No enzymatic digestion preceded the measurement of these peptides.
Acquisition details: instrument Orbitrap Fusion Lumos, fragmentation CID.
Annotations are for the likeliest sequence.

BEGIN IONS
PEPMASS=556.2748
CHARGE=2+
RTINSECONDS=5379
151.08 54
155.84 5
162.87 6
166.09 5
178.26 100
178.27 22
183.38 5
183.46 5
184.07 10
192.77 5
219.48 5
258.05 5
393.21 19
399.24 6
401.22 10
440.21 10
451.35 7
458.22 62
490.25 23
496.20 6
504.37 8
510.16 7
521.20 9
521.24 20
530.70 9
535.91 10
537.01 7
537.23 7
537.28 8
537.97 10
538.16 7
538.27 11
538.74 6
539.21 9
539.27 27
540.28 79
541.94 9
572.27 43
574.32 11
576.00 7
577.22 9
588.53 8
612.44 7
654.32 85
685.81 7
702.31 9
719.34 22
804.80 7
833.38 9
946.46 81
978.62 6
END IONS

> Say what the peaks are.
y5 654.32
b9 946.46
y4 540.28
b5 458.22
b6 572.27
b7 719.34
y3 393.21
b5-H2O 440.21
b7-NH3 702.31
b8 833.38
y1 166.09

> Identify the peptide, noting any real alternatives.
GESALNFNLF
How sure: confident
Close rivals: none found

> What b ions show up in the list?
b5, b6, b7, b8 and b9.

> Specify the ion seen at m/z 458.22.
m/z 458.22 is assigned as b5, that is, the first 5 residues (GESAL), charge 1+.

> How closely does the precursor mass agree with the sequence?
The computed m/z is 556.2746; the error is therefore +0.4 ppm.